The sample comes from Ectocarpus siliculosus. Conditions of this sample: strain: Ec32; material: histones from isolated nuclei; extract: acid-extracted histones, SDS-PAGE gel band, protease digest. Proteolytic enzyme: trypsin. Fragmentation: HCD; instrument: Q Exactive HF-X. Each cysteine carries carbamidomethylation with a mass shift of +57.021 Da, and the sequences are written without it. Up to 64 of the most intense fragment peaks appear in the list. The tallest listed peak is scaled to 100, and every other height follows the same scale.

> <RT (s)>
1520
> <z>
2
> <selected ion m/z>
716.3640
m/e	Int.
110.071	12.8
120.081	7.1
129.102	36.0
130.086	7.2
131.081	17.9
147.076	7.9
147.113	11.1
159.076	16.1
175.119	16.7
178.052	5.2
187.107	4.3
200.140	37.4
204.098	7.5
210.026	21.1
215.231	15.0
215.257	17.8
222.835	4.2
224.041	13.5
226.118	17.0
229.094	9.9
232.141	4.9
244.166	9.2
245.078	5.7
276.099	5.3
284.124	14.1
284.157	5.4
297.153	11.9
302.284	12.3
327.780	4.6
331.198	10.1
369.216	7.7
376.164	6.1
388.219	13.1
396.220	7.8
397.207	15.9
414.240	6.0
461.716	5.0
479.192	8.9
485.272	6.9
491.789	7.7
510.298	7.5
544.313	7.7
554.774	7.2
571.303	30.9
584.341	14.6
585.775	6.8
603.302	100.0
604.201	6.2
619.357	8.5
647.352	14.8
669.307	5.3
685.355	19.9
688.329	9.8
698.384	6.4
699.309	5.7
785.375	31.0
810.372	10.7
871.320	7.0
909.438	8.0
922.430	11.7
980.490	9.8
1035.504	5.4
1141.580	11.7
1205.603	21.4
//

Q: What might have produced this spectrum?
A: PADLLHPTSSHEK 99%

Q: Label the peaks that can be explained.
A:
129.102: y1-H2O
785.375: y7
397.207: b4
647.352: b6
284.124: b3
110.071: immonium H
922.430: y8
147.113: y1
688.329: y6
619.357: a6
510.298: b5
130.086: y1-NH3
1035.504: y9
461.716: y8++

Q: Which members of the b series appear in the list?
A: b3, b4, b5 and b6.

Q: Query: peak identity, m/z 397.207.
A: m/z 397.207 is due to b4, that is, the first 4 residues (PADL), charge 1+.